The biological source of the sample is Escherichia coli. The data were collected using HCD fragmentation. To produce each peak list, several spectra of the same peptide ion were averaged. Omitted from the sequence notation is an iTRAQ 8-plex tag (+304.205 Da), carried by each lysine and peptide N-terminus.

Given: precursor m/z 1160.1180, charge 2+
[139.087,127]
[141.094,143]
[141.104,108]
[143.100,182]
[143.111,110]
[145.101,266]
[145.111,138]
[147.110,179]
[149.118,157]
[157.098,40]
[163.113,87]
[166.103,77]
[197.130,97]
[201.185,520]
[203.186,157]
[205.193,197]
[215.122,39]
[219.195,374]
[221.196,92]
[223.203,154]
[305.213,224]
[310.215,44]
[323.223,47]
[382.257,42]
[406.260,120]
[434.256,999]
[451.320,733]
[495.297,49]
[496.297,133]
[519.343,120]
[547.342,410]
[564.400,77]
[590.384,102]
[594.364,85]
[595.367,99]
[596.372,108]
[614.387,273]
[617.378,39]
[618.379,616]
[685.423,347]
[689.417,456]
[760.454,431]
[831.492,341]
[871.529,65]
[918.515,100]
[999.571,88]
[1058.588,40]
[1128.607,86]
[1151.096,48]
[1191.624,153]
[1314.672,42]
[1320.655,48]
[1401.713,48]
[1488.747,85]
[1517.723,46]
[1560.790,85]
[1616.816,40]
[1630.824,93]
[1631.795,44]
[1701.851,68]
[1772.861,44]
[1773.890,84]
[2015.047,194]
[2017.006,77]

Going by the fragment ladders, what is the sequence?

The precursor is at m/z 1160.1180, its charge is 2+, and its neutral mass is 2318.221 Da.

Here is the y series, read from the C-terminus and starting from water plus a proton (19.018):
y1 451.320: +432.302 = K(+304.21)
y2 614.387: +163.067 = Y
y3 685.423: +71.036 = A
y5 871.529: +186.106 = a gap that may be S + V (this step gives no order)
y ion 999.571: +128.042 = a gap that may be Q, or A + G (this step gives no order)
y ion 1128.607: +129.036 = E
y ion 1314.672: +186.065 = a gap that may be W, or A + D, or E + G (this step gives no order)
y ion 1401.713: +87.041 = S
y ion 1488.747: +87.034 = S
y ion 1630.824: +142.077 = a gap consistent with A + A
y ion 1701.851: +71.027 = A
Last y -> MH+ (whole peptide): 617.38 = a gap, left open

b fragments, read from the N-terminus, starting with one proton (1.007):
b1 434.256: +433.249 = E with the terminal +304.21
b2 547.342: +113.086 = L/I
b3 618.379: +71.037 = A
b4 689.417: +71.038 = A
b5 760.454: +71.037 = A
b6 831.492: +71.038 = A
b7 918.515: +87.023 = S
b ion 1191.624: +273.109 = a gap that may be S + W (this step gives no order)
b ion 1320.655: +129.031 = E

Partial sequence: ELAAAASS{186.065}E{128.042}{186.106}AYK. Each L may be isoleucine.

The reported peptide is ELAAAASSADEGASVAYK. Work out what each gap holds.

AD accounts for the 186.065 gap (calc. 186.064).
GA accounts for the 128.042 gap (calc. 128.059).
SV accounts for the 186.106 gap (calc. 186.100).
Its calculated mass is 2318.222 Da, and the precursor gives 2318.221.

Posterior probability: 99%
Interpreted peaks: y1 = 451.320, y2 = 614.387, y3 = 685.423, y5 = 871.529, y7 = 999.571, y8 = 1128.607, y10 = 1314.672, y11 = 1401.713, y12 = 1488.747, y14 = 1630.824, y15 = 1701.851, y16 = 1772.861, b1 = 434.256, b2 = 547.342, b3 = 618.379, b4 = 689.417, b5 = 760.454, b6 = 831.492, b7 = 918.515, b10 = 1191.624, b11 = 1320.655, y2-H2O = 596.372, b9-H2O = 1058.588, b14-H2O = 1517.723, b15-H2O = 1616.816, a1 = 406.260, a2 = 519.343, a3 = 590.384, prec-H2O(2+) = 1151.096, cleaved tag = 305.213, y16 iso1 = 1773.890